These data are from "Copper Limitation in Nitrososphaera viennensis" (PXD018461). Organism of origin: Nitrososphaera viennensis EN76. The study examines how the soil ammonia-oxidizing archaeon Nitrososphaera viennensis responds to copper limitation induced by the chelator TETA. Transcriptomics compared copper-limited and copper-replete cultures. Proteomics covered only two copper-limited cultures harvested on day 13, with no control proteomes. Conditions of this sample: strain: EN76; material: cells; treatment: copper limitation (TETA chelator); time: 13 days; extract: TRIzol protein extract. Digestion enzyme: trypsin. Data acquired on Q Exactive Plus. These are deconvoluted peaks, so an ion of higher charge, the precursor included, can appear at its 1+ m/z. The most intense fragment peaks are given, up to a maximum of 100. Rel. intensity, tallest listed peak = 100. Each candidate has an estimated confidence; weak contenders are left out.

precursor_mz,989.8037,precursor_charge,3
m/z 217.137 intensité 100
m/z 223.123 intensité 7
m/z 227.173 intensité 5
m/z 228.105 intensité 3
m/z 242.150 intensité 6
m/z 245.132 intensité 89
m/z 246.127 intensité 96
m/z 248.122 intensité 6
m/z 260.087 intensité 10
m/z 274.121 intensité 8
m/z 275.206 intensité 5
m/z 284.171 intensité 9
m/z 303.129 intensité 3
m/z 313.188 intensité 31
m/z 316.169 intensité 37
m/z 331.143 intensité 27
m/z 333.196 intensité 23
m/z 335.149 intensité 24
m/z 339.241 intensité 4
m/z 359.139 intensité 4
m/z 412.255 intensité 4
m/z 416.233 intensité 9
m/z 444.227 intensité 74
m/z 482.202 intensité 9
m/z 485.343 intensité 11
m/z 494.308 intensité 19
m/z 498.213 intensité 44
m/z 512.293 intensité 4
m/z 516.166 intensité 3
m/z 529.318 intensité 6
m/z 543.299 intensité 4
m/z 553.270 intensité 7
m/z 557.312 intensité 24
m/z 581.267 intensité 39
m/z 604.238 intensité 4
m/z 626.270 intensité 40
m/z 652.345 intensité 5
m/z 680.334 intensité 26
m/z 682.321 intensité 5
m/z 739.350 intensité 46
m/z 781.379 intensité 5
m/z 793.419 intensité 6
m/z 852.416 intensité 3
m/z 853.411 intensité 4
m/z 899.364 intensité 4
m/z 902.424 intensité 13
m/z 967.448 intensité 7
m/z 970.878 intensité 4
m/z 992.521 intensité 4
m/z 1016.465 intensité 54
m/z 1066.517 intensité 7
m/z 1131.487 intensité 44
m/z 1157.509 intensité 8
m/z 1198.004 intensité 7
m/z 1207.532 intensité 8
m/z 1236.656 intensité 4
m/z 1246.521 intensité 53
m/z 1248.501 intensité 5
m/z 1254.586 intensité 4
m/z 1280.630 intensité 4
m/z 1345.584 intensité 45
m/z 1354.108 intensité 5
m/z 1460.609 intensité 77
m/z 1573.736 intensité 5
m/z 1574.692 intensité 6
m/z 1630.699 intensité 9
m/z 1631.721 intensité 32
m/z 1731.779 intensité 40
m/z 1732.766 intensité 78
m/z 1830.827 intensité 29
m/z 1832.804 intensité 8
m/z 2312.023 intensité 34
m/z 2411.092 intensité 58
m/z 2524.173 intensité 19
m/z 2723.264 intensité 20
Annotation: y2 +C[+57.0215]R at 335.149 | y3 +Y at 498.213 | y4 +Q at 626.270 | y5 +L at 739.350 | y6 +Y at 902.424 | y7 +N at 1016.465 | y8 +D at 1131.487 | y9 +D at 1246.521 | y10 +V at 1345.584 | y11 +D at 1460.609 | y15 at 1830.827 | y20 at 2312.023 | y21 +V at 2411.092 | y22 +I at 2524.173 | y24 +AQ at 2723.264 | b2 +LM at 245.132 | b3 +A at 316.169 | b4 +Q at 444.227 | b5 +I at 557.312 | a2 at 217.137 | a4 at 416.233 | a5 at 529.318 | int. QI at 242.150 | int. AQI at 313.188 | int. MAQ at 331.143 | int. AQIV at 412.255
Candidate peptides:
  LMAQIVGTEGHVTGIDVDDNYLQYC[+57.0215]R | high
Modified residues: carbamidomethylation on C25; Theoretical neutral mass: 2966.3902 Da; Error: -0.3 ppm; Matched intensity: 63%; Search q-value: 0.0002; Protein: Putative methyltransferase (NVIE_026460, A0A060HP86); Location: 68-93; Precursor neutral mass: 2966.389 Da; Order taken from the database: L1-M2, G7-H11, V12-I15, C25-R26